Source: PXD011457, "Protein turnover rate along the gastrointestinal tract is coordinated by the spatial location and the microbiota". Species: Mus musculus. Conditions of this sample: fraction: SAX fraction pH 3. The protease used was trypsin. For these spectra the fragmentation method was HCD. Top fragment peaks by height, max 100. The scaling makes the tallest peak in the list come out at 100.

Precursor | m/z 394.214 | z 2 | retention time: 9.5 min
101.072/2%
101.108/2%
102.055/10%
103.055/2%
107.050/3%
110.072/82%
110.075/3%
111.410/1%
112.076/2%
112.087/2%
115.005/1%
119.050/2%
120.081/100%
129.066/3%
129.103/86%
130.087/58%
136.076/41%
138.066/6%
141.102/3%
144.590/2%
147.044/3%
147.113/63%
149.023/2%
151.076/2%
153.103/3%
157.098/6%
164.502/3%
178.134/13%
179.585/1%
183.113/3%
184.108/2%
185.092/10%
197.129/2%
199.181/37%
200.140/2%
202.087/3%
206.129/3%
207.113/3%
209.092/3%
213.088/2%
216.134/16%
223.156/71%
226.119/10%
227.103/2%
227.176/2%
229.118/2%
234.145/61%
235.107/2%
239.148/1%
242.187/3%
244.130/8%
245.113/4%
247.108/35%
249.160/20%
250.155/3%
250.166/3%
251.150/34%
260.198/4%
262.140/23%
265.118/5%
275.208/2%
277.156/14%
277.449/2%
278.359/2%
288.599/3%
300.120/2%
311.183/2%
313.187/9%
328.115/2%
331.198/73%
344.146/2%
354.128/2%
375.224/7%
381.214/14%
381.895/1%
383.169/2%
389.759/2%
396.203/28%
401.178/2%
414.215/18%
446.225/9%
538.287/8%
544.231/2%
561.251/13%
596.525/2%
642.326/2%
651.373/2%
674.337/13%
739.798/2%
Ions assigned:
  147.113 y1
  234.145 y2
  331.198 y3
  446.225 y4
  561.251 y5
  674.337 y6
  227.176 b2
  129.103 y1-H2O
  130.087 y1-NH3
  216.134 y2-H2O
  313.187 y3-H2O
  544.231 y5-NH3
  199.181 a2
  300.120 internal-DPS
  328.115 internal-DDP
  344.146 internal-LDD
  101.108 Imm-K
Suggested sequence: LLDDPSK
Estimated probability: 99%
Mods: none
Molecular formula: C34H58N8O13
Theoretical neutral mass: 786.4123 Da
Bond coverage: 6 of 6
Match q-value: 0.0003